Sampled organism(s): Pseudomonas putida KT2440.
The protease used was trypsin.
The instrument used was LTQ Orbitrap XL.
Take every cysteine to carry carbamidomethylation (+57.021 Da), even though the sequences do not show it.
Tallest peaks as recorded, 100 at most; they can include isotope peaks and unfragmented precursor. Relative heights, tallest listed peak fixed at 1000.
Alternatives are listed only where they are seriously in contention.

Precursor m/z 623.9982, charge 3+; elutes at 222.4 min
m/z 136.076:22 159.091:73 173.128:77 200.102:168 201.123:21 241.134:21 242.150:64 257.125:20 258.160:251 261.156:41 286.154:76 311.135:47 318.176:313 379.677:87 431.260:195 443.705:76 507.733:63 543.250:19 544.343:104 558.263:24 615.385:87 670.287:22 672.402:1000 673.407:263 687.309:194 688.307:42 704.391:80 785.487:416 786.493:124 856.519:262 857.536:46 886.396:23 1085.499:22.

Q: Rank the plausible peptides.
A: WVSNAEAQQAIGALLGGGK (confidence 99%)

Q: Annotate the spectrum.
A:
159.091,imm(W)
200.102,int AQ
242.150,int AIG
257.125,int QQ
258.160,a2
261.156,y3
286.154,b2
318.176,y4
431.260,y5
544.343,y6
558.263,b5
615.385,y7
670.287,b6-NH3
672.402,y8
673.407,y8 13C
687.309,b6
688.307,b6 13C
785.487,y9
786.493,y9 13C
856.519,y10
886.396,b8
1085.499,b10

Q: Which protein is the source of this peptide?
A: DUF484 family protein (PP_5229, Q88CF2), residues 137 to 155.

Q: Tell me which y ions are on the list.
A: y3, y4, y5, y6, y7, y8, y9 and y10.